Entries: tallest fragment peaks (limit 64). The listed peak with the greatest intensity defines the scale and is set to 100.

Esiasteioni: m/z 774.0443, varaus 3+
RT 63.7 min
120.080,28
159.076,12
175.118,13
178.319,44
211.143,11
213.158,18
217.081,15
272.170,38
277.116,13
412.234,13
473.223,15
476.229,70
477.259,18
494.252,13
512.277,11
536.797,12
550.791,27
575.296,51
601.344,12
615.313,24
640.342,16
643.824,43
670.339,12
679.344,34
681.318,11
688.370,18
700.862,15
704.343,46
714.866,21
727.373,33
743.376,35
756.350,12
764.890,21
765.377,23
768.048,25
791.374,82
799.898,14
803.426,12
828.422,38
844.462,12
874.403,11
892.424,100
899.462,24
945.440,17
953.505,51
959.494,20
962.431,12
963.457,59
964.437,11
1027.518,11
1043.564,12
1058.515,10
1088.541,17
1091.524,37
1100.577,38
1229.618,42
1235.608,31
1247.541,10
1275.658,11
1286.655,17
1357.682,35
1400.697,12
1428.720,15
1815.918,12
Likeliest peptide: GEATDRLPLFEGAATSEVGM[+15.9949]PR [99%]
Modifications: oxidation on M20; Monoisotopic mass: 2319.1165 Da; Error: -2.3 ppm; Measured neutral mass: 2319.111 Da
Peak annotations:
mz,ion
120.080,F immonium
159.076,a2
175.118,y1
211.143,LP internal
217.081,TD internal
272.170,y2
412.234,y4-CH4SO
473.223,y9-H2O 2+
476.229,y4
477.259,b9 2+
550.791,b10 2+
575.296,y5
615.313,b11 2+
640.342,y6-CH4SO
643.824,b12 2+
670.339,b13-H2O 2+
679.344,b13 2+
704.343,y6
714.866,b14 2+
727.373,y7-CH4SO
743.376,b7
765.377,b15 2+
768.048,parent-H2O 3+
791.374,y7
799.898,b16-H2O 2+
828.422,y8-CH4SO
874.403,y8-H2O
892.424,y8
899.462,y9-CH4SO
945.440,y9-H2O
953.505,b9
963.457,y9
1027.518,y11-CH4SO
1058.515,y20-H2O 2+
1091.524,y11
1100.577,b10
1229.618,b11
1286.655,b12
1357.682,b13
1428.720,b14

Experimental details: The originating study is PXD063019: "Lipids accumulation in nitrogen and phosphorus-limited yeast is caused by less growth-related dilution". Organisms in this study: Yarrowia lipolytica and Rhodotorula toruloides. Protease used: trypsin. Dissociation method: HCD.